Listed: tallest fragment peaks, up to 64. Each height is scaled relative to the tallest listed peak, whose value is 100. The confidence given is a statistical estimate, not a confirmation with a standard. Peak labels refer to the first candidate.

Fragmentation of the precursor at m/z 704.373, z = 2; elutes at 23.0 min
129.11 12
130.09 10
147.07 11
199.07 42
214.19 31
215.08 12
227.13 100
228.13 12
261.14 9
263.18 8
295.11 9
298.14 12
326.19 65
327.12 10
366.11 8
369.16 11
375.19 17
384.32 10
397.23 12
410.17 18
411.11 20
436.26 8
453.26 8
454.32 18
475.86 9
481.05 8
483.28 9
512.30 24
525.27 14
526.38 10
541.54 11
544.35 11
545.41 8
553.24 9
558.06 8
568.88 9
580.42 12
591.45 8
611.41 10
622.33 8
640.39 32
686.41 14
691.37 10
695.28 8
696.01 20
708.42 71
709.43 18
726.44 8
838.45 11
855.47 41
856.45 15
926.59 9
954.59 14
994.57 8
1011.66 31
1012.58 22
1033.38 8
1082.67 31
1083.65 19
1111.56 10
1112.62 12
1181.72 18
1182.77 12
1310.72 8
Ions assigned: y(1)-H2O at 129.11; y(1) at 147.07; a(2) at 199.07; b(2) at 227.13; y(2) at 261.14; a(3) at 298.14; b(3) at 326.19; a(4) at 369.16; y(3) at 375.19; b(4) at 397.23; b(5)-H2O at 436.26; b(5) at 454.32; y(4) at 512.30; b(6) at 553.24; y(11)(2+) at 591.45; y(5) at 611.41; b(12)-H2O(2+) at 622.33; y(6)-NH3 at 691.37; precursor-H2O(2+) at 695.28; y(6) at 708.42; y(6) M+1 at 709.43; y(7)-NH3 at 838.45; y(7) at 855.47; y(7) M+1 at 856.45; y(8) at 954.59; y(9)-NH3 at 994.57; y(9) at 1011.66; y(9) M+1 at 1012.58; y(10) at 1082.67; y(10) M+1 at 1083.65; y(11) at 1181.72; y(11) M+1 at 1182.77; y(12) at 1310.72
Peptide: PEVAGVFPVHNNK
Confidence: near certain, 99%
Competing matches: none found
Modifications: none | Formula: C64H98N18O18 | Backbone bonds with an ion: 12 of 12

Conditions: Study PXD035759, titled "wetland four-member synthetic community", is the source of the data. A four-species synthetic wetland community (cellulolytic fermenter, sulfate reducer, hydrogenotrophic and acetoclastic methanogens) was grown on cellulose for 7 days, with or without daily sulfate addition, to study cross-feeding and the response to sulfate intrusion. Experimental condition: organism: Ruminiclostridium cellulolyticum + Desulfovibrio vulgaris + Methanospirillum hungatei + Methanosaeta concilii; strain: H10 + Hildenborough + JF-1 + GP6; material: cells (quad-culture cell pellet); medium: modified VM medium with 10 g/L cellulose. Cleavage enzyme: trypsin. Spectra from LTQ Orbitrap Elite, fragmentation method HCD. Low-resolution MS/MS; allow 0.5 m/z on fragment masses.